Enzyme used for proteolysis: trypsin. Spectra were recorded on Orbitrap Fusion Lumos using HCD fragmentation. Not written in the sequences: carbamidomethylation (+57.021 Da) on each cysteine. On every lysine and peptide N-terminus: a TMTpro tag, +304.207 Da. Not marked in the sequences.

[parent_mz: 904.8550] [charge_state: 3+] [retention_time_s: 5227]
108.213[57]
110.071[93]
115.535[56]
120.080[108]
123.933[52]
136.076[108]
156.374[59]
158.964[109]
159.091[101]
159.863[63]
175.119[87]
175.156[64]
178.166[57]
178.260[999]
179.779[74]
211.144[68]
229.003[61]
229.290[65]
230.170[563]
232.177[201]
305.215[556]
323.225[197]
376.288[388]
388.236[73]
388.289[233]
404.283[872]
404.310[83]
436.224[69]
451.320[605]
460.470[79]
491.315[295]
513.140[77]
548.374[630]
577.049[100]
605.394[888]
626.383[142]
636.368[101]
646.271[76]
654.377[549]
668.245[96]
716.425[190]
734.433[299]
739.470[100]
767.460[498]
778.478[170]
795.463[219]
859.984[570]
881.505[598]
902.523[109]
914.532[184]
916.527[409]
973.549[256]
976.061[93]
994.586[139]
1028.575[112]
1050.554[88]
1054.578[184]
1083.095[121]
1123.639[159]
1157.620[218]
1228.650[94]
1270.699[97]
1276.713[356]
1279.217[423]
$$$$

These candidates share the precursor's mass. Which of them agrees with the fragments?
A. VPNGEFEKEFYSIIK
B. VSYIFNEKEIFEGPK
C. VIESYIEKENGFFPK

It's B: VSYIFNEKEIFEGPK.

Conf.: 99%
Assignments: F immonium at 120.080; Y immonium at 136.076; tag ion at 305.215; a(1) at 376.288; b(1) at 404.283; y(1) at 451.320; b(2) at 491.315; y(2) at 548.374; y(3) at 605.394; a(3) at 626.383; b(3)-H2O at 636.368; b(3) at 654.377; y(4)-H2O at 716.425; y(4) at 734.433; a(4) at 739.470; b(4) at 767.460; y(8)²⁺ at 778.478; b(8)²⁺ at 795.463; b(9)²⁺ at 859.984; y(5) at 881.505; b(5) at 914.532; b(10)²⁺ at 916.527; y(11)²⁺ at 973.549; y(6) at 994.586; b(6) at 1028.575; b(12)²⁺ at 1054.578; b(13)²⁺ at 1083.095; y(7) at 1123.639; b(7) at 1157.620